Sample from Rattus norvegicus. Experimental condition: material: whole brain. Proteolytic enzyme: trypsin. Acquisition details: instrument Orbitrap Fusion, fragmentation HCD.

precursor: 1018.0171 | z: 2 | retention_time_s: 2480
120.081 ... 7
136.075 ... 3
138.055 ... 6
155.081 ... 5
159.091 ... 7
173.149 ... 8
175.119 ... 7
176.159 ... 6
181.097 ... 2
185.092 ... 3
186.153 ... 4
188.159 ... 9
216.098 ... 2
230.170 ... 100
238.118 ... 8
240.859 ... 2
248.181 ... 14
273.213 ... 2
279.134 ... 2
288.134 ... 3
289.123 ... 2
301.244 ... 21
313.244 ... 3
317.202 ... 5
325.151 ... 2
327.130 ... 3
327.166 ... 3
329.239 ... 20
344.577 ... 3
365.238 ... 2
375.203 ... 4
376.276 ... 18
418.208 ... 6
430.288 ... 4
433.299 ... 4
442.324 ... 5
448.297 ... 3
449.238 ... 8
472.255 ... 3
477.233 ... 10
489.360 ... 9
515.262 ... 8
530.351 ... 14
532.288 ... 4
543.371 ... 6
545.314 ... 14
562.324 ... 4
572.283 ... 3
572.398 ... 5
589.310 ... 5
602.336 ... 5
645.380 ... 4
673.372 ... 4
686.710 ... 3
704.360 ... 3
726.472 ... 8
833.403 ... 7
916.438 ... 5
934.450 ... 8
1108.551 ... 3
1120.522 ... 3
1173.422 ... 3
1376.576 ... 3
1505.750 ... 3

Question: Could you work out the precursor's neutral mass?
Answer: It comes to 2034.020 Da, via (m/z − 1.00728) × 2.

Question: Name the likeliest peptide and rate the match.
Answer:
- (tmt)-SC(cam)LNETWVVQGPPYR, probability 0.99

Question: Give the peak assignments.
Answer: immonium Y = 136.075, immonium W = 159.091, y1 = 175.119, tag ion = 230.170, b1 = 317.202, y3-17 = 418.208, a2 = 449.238, b2 = 477.233, y4-17 = 515.262, y4 = 532.288, a3 = 562.324, y5-17 = 572.283, y5 = 589.310, b4 = 704.360, b5 = 833.403, b6-18 = 916.438, b6 = 934.450, b7 = 1120.522